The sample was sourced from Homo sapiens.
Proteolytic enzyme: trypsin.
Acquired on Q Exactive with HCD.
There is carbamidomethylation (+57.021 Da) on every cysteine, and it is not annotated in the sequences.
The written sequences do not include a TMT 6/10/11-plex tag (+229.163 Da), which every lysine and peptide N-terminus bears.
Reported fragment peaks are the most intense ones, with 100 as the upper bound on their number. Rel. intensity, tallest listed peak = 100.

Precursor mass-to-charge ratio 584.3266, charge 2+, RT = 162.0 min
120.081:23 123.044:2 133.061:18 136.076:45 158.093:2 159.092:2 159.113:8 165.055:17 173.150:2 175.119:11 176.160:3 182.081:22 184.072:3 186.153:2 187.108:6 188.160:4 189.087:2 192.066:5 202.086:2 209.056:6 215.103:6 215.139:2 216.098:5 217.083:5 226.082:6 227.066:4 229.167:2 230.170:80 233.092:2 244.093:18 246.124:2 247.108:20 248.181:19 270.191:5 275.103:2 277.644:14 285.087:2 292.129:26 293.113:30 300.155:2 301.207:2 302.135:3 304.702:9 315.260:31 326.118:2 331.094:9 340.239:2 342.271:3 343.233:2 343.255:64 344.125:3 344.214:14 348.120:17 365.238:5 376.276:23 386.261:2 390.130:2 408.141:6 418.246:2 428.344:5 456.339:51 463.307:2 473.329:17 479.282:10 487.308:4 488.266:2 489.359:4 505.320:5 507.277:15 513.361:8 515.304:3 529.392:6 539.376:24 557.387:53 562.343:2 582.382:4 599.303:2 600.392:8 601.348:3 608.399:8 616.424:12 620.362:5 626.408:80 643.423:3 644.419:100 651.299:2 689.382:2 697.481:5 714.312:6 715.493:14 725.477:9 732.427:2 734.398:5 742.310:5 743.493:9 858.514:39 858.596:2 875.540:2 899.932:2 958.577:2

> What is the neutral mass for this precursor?
Neutral mass: 1166.639 Da; formula: (m/z − 1.00728) × 2.

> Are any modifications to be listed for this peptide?
No, there is none to report.

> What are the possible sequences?
ILTSVDQY (prob. 0.99)

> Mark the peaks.
136.076 imm(Y) | 159.113 internal-SV-CO | 182.081 y1 | 187.108 internal-SV | 189.087 internal-TS | 215.103 internal-VD | 215.139 internal-LT | 216.098 internal-DQ-CO | 230.170 whole tag | 244.093 internal-DQ | 292.129 y2-H2O | 293.113 y2-NH3 | 302.135 internal-SVD | 315.260 a1 | 343.255 b1 | 408.141 y3-NH3 | 428.344 a2 | 456.339 b2 | 529.392 a3 | 539.376 b3-H2O | 557.387 b3 | 616.424 a4 | 626.408 b4-H2O | 644.419 b4 | 715.493 a5 | 725.477 b5-H2O | 743.493 b5 | 858.514 b6

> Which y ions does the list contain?
y1.